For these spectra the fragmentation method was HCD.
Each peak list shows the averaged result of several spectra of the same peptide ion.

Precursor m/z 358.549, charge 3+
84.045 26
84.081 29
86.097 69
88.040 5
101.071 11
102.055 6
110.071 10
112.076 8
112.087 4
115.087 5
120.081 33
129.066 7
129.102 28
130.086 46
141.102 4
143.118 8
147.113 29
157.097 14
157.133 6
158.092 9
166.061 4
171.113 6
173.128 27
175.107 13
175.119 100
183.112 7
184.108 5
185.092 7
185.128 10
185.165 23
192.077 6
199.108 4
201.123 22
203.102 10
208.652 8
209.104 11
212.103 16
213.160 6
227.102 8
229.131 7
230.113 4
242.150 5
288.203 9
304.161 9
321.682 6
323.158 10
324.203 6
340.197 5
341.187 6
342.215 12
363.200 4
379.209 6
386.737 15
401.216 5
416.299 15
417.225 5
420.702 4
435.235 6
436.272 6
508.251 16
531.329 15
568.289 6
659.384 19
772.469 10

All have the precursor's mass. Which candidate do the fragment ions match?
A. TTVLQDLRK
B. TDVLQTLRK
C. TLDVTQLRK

A: TTVLQDLRK. For the b and y ions, the match counts are 9 for A, 3 for B and 3 for C.

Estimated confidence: very high, 99%
Assignments:
84.045,imm. Q-NH3
84.081,imm. K-NH3
86.097,imm. L/I
88.040,imm. D
101.071,imm. Q
112.087,imm. R-NH3
129.102,y1-H2O
130.086,y1-NH3
147.113,y1
175.107,a2
185.092,b2-H2O
203.102,b2
208.652,y3^2
321.682,y5-NH3^2
386.737,y6^2
416.299,y3
436.272,y7^2
531.329,y4
659.384,y5
772.469,y6